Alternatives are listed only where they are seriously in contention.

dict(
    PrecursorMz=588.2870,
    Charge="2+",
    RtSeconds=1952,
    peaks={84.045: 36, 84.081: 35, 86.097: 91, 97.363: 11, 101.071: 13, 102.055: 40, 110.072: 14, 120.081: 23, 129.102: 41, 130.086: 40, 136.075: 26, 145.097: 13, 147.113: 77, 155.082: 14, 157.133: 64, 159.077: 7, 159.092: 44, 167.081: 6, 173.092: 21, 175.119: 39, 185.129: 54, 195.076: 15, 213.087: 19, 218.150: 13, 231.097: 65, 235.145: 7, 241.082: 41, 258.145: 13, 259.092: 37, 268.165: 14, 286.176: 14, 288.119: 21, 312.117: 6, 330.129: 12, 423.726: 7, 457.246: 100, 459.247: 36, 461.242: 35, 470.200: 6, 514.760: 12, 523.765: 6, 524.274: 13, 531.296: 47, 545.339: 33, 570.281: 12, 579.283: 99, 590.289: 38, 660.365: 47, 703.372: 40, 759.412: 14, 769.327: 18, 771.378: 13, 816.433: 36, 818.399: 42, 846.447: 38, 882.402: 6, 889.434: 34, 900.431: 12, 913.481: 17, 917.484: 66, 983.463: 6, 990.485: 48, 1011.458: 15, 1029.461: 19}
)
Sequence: EEAWDRLEK
Confidence: 0.99
Other contenders: none close
PTMs: none; Mass error: -2.0 ppm; Intensity explained: 52%; Bond coverage: 7 of 8; Taxon: Paracoccus denitrificans; Precursor neutral mass: 1174.559 Da; Residues whose order the peaks leave open: R6-L7
Fragment assignments: y1 +K = 147.113, y4 +RLE = 545.339, y5 +D = 660.365, y6 +W = 846.447, y6++ = 423.726, y7 +A = 917.484, y7++ = 459.247, y8++ +E = 523.765, b2 +EE = 259.092, b3 +A = 330.129, b7 = 900.431, b8 +E = 1029.461, y1-H2O = 129.102, y1-NH3 = 130.086, y2-H2O = 258.145, y8-H2O++ = 514.760, b2-H2O = 241.082, b3-H2O = 312.117, b6-H2O = 769.327, b7-H2O = 882.402, b8-H2O = 1011.458, a1 = 102.055, a2 = 231.097, parent-H2O++ = 579.283, imm E-H2O = 84.045, imm K-NH3 = 84.081, imm L/I = 86.097, imm W = 159.092
Probable co-eluting peptide: ALTADLESGAAR (2+), giving y1 = 175.119, b2 = 185.129, b3 = 286.176, y6 = 590.289, y7 = 703.372, y8 = 818.399, y9 = 889.434, y10 = 990.485

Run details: Source organism: Paracoccus denitrificans SD1. Experimental condition: material: cells. Proteolysis was carried out with trypsin. These are HCD spectra acquired on Orbitrap Exploris 480.